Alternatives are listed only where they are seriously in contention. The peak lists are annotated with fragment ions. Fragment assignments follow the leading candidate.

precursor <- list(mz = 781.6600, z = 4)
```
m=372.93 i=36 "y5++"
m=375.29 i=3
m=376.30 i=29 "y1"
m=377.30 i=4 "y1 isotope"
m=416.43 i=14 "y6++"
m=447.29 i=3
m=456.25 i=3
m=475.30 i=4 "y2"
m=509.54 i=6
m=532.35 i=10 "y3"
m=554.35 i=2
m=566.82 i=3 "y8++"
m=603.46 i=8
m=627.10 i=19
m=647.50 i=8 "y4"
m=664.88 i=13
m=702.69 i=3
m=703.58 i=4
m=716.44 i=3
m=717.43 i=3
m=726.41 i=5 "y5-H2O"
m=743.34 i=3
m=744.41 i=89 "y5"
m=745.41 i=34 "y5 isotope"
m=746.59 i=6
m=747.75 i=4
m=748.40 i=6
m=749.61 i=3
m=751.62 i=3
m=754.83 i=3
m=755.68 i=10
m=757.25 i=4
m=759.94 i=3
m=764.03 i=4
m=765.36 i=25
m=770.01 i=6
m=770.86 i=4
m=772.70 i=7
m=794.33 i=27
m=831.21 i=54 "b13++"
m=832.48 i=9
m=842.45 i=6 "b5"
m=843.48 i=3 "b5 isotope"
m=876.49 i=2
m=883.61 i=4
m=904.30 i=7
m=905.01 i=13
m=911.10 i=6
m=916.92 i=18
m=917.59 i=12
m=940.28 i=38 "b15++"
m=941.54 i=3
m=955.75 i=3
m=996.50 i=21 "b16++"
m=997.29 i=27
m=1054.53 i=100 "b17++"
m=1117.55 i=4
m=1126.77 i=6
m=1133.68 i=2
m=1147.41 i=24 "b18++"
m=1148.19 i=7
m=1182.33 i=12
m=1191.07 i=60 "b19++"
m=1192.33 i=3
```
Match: [TMT6plex]-QLQQDLPGHADEVFALDWSPDGVK[TMT6plex]
Conf.: confident, 99%
Could also be: nothing close
Mods: a TMT 6/10/11-plex tag on the N-terminus and a TMT 6/10/11-plex tag on K24
Calculated monoisotopic mass: 3122.6079 Da
Precursor error: +1.0 ppm
Matched intensity: 63%
Bonds covered: 11 of 23
From protein: Notchless protein (PAPYR_284, A0ABQ8UX47)
Protein positions: 442-465
Observed mass: 3122.611 Da
Order not fixed by the main ion series: Q1-D5, L6-V13, F14-A15

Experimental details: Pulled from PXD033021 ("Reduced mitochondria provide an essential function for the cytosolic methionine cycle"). Derived from Paratrimastix pyriformis. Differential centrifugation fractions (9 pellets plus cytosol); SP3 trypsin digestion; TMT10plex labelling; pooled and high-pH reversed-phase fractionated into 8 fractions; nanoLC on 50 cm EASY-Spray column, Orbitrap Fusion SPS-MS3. Sample conditions: material: cells; tmt channels: differential centrifugation subcellular fractions (LOPIT). Proteins were subjected to digestion with trypsin. MS2 spectra: CID, acquired on Orbitrap Fusion. Fragment tolerance: 0.5 m/z.